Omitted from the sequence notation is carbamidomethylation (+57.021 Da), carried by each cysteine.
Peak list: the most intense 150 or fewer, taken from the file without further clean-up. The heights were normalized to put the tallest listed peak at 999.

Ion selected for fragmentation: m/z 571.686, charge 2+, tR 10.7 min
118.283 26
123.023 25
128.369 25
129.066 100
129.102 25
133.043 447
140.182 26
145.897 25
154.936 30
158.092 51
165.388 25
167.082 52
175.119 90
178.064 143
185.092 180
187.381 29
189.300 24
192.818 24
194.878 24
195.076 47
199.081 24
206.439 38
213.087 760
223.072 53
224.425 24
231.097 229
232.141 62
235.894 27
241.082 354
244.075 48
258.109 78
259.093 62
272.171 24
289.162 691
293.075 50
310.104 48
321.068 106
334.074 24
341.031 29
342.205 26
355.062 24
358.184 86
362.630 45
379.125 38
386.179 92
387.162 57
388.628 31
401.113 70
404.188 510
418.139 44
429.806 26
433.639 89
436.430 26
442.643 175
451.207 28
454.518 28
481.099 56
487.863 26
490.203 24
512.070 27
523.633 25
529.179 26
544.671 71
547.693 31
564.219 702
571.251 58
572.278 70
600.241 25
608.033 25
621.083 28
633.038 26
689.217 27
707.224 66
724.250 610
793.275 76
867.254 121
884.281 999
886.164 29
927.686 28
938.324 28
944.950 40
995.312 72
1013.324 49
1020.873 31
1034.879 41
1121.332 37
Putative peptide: (+42.01)-SECCCDGGR
Estimated probability: 0.99
Competing matches: n/a
Chemical formula: C39H63N15O19S3 | Monoisotopic mass: 1141.3587 Da
Identified fragments: y1 = 175.119 | y2 = 232.141 | y3 = 289.162 | y4 = 404.188 | y5 = 564.219 | y6 = 724.250 | y6++ = 362.630 | y7 = 884.281 | y7++ = 442.643 | y8 = 1013.324 | b2 = 259.093 | y1-NH3 = 158.092 | y4-H2O = 386.179 | y4-NH3 = 387.162 | y6-NH3 = 707.224 | y7-NH3 = 867.254 | y7-H2O++ = 433.639 | y8-H2O = 995.312 | b2-H2O = 241.082 | b3-H2O = 401.113 | a2 = 231.097 | CC-CO internal = 293.075 | CC internal = 321.068 | CCC internal = 481.099 | immonium C(cam) = 133.043

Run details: Source organism: Homo sapiens. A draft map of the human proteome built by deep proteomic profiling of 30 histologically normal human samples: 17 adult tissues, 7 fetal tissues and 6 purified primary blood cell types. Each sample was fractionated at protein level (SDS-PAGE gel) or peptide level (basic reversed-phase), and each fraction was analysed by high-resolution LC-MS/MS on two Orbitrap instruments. Sample conditions: clinical group: histologically normal; time: adult; material: testis; extract: SDS-PAGE gel protein fractionation; method: gel fractionation, LTQ Orbitrap Elite; fraction: 01. Digestion of the proteins employed trypsin. Note that fragmentation was by HCD.